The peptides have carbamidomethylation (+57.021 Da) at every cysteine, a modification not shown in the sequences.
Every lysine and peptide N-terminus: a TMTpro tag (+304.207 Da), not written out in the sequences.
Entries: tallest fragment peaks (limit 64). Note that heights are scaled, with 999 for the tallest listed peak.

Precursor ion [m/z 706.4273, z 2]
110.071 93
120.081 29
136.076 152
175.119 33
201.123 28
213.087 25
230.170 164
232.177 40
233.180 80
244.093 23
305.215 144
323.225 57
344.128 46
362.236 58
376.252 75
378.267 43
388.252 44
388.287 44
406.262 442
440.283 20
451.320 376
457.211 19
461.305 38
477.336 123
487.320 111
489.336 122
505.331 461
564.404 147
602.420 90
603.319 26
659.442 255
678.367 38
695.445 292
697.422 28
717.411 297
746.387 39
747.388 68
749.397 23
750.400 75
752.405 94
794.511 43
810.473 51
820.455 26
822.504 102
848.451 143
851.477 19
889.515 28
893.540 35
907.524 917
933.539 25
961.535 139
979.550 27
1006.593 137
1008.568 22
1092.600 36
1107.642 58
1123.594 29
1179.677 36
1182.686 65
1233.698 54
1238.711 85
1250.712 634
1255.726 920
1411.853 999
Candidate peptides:
1. TVPDMLK - 0.99
Modified residues: only the fixed ones; Elemental formula: C51[13C]14H112N10[15N]4O17S; Theoretical neutral mass: 1410.8402 Da; Backbone bonds with an ion: 6 of 6; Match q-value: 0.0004; Protein's organism: Rattus norvegicus; Neutral mass: 1410.840 Da
Peak assignments: 451.320: y1 | 564.404: y2 | 695.445: y3 | 810.473: y4 | 907.524: y5 | 1006.593: y6 | 406.262: b1 | 505.331: b2 | 717.411: b4 | 848.451: b5 | 961.535: b6 | 889.515: y5-H2O | 487.320: b2-H2O | 378.267: a1 | 477.336: a2 | 820.455: a5 | 933.539: a6 | 697.422: parent-H2O++ | 1411.853: parent | 213.087: int(PD) | 344.128: int(PDM) | 457.211: int(PDML) | 305.215: cleaved tag

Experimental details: Derived from Rattus norvegicus. The sample: material: hippocampus; time: young adult (8 weeks old at start); tmt mix: ethanol gavage and water gavage rats; fraction: 7. Cleaved with trypsin. Note that the instrument was Q Exactive HF.